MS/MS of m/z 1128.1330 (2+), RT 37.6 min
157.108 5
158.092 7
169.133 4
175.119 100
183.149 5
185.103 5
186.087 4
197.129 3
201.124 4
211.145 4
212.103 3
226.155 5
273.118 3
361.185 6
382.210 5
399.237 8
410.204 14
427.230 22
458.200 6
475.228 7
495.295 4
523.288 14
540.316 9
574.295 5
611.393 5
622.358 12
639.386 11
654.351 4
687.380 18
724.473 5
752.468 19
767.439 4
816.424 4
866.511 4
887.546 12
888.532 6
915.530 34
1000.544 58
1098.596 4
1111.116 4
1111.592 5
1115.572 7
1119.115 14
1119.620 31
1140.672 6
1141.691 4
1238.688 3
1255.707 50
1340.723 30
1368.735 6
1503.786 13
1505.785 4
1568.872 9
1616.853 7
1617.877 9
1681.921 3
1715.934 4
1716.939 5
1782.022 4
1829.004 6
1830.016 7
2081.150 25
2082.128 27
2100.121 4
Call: [+27.9949]-RIEIVLYPKDLAEIVNADR (0.90)
Molecular formula: C101H167N27O31 | Monoisotopic mass: 2254.2321 Da | Precursor error: +8.6 ppm | Explained intensity: 82% | Bonds covered: 14 of 18 | Protein: OmpA-like domain-containing protein (NITMOv2_2507, A0A0K2GD97) | Measured neutral mass: 2254.251 Da
Labelled peaks: 157.108 a1, 158.092 y1-NH3, 175.119 y1, 185.103 b1, 186.087 int. NA, 226.155 int. PK, 273.118 y2-NH3, 361.185 y3, 399.237 a3, 410.204 b3-NH3, 427.230 b3, 458.200 y4-NH3, 475.228 y4, 523.288 b4-NH3, 540.316 b4, 574.295 y5, 611.393 a5, 622.358 b5-NH3, 639.386 b5, 654.351 int. PKDLAE, 687.380 y6, 724.473 a6, 752.468 b6, 816.424 y7, 915.530 b7, 1000.544 y9, 1115.572 y10, 1119.115 prec-H2O++, 1119.620 prec-NH3++, 1140.672 b9, 1238.688 b10-NH3, 1255.707 b10, 1340.723 y12, 1503.786 y13, 1568.872 b13, 1616.853 y14, 1715.934 y15, 1716.939 y15 isotope, 1829.004 y16, 1830.016 y16 isotope, 2081.150 b18

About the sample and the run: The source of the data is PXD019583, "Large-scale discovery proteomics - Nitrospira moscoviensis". Organism(s): Nitrospira moscoviensis. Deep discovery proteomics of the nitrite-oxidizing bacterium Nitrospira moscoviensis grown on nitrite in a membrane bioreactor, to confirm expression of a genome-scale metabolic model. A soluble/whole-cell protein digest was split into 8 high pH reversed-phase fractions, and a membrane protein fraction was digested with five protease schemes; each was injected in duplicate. Conditions of this sample: strain: M-1; genome: NZ_CP011801.1; material: cells; medium: NOB mineral salts medium with nitrite; setting: membrane bioreactor, steady state; extract: membrane protein fraction (DDM solubilised). Protein digestion was performed with trypsin. Recorded on Q Exactive.